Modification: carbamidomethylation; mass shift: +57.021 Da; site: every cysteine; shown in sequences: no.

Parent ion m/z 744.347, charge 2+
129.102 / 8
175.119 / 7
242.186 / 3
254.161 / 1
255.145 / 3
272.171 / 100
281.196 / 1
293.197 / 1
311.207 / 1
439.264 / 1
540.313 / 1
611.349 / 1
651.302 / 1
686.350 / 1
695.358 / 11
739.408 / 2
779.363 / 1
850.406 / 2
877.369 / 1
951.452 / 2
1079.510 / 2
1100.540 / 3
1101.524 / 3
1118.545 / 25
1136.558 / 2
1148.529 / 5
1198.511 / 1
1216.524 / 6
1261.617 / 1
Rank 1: KIS[+79.9663]QTAQTYDPR
Certainty: very high
Matched intensity: 89% | Bond coverage: 7 of 11 | Precursor neutral mass: 1486.679 Da
Fragment annotation: y1 = 175.119, b2 = 242.186, y2-H2O = 254.161, y2-NH3 = 255.145, y2 = 272.171, b3-H3PO4 = 311.207, b4-H3PO4 = 439.264, b5-H3PO4 = 540.313, b6-H3PO4 = 611.349, p-H3PO4(2+) = 695.358, b7-H3PO4 = 739.408, y6 = 779.363, y7 = 850.406, y8 = 951.452, y9 = 1079.510, b10-H3PO4 = 1118.545, y10-H3PO4 = 1148.529, b10-H2O = 1198.511, b10 = 1216.524, y11-H3PO4 = 1261.617

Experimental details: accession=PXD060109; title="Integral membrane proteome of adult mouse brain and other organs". The sample was sourced from Mus musculus. Recorded for this sample: genotype: wild type; material: skeletal muscle; extract: integral membrane fraction (carbonate-extracted); time: adult. The digesting enzyme was trypsin.